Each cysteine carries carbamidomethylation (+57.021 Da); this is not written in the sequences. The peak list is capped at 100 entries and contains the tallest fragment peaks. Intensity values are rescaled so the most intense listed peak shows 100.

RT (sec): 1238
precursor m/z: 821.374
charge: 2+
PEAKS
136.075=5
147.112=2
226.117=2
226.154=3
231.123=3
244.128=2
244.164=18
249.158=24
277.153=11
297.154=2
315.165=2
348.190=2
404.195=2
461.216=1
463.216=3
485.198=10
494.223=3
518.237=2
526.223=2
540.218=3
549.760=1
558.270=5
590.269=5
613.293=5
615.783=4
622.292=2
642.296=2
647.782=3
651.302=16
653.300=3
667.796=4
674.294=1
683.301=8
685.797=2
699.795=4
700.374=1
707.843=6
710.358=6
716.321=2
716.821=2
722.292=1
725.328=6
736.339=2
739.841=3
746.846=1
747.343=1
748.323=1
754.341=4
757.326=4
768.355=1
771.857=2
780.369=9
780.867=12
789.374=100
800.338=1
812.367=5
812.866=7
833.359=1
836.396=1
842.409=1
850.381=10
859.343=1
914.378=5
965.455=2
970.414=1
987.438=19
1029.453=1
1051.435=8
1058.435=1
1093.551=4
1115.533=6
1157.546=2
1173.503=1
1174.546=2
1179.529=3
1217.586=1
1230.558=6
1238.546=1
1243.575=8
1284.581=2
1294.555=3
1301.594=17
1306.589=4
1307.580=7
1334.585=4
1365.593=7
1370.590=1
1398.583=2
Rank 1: no confident match
Observed mass: 1640.733 Da

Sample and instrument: Biological source: Mus musculus. Sample conditions: material: neutrophils; treatment: fMLP; bait GST-Rac1-G15A; extract: GST-Rac1-G15A pull-down, high-pH reversed-phase fractions. The proteins had been digested by trypsin. Measured on Orbitrap Fusion Lumos (HCD).